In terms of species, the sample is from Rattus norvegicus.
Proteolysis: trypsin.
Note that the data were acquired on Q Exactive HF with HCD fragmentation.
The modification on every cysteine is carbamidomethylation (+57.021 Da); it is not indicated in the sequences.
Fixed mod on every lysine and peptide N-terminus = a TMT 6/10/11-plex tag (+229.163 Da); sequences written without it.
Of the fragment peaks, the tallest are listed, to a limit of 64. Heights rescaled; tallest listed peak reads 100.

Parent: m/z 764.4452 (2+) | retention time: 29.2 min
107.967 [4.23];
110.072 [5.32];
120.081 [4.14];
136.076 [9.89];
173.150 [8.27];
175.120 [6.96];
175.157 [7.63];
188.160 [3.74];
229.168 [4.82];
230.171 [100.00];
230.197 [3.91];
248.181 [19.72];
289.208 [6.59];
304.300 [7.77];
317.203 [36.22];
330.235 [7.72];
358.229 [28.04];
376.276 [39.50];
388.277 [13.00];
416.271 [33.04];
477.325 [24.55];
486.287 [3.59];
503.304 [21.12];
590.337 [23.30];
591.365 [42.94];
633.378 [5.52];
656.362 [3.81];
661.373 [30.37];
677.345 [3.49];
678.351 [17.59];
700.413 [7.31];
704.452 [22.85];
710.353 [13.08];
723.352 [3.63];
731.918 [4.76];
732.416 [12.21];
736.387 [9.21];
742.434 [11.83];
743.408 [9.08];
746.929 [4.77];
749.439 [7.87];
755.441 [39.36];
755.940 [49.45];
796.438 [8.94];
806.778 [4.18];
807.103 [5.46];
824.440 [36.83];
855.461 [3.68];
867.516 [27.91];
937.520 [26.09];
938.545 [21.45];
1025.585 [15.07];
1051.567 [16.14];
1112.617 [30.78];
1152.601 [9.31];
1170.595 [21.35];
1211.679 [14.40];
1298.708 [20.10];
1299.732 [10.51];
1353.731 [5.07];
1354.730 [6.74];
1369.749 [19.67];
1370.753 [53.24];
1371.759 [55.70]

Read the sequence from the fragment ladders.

Precursor at m/z 764.4452 and 2+, hence neutral mass 1526.876 Da.

In the y series, reading runs from the C-terminus and begins at water plus a proton (19.018):
y1 376.276: +357.258 = K(+229.16)
y2 477.325: +101.049 = T
y3 591.365: +114.040 = N
y4 704.452: +113.087 = L/I
y5 867.516: +163.064 = Y
y6 938.545: +71.029 = A
y7 1025.585: +87.040 = S
y8 1112.617: +87.032 = S
y9 1211.679: +99.062 = V
Delta (MH+ - last y): 316.20 = S with the terminal +229.16

The b ions, taken from the N-terminus, build up from a proton (1.007):
b1 317.203: +316.196 = S with the terminal +229.16
b2 416.271: +99.068 = V
b3 503.304: +87.033 = S
b4 590.337: +87.033 = S
b5 661.373: +71.036 = A
b6 824.440: +163.067 = Y
b7 937.520: +113.080 = L/I
b8 1051.567: +114.047 = N
Beyond the last b ion, up to the whole peptide (MH+, less water): 458.31 = a gap that could be K(+229.16) + T

Record: peptide SVSSAYINTK, matched; mass 1526.871 Da, calculated. Note that the steps do not separate L from I.

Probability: 99%
Marked peaks:
* 376.28 = y1
* 477.33 = y2
* 591.37 = y3
* 704.45 = y4
* 867.52 = y5
* 938.55 = y6
* 1025.59 = y7
* 1112.62 = y8
* 1211.68 = y9
* 317.20 = b1
* 416.27 = b2
* 503.30 = b3
* 590.34 = b4
* 661.37 = b5
* 824.44 = b6
* 937.52 = b7
* 1051.57 = b8
* 289.21 = a1
* 388.28 = a2
* 633.38 = a5
* 796.44 = a6
* 755.44 = p-18^2
* 136.08 = imm Y
* 230.17 = cleaved tag
* 755.94 = p-18^2 iso1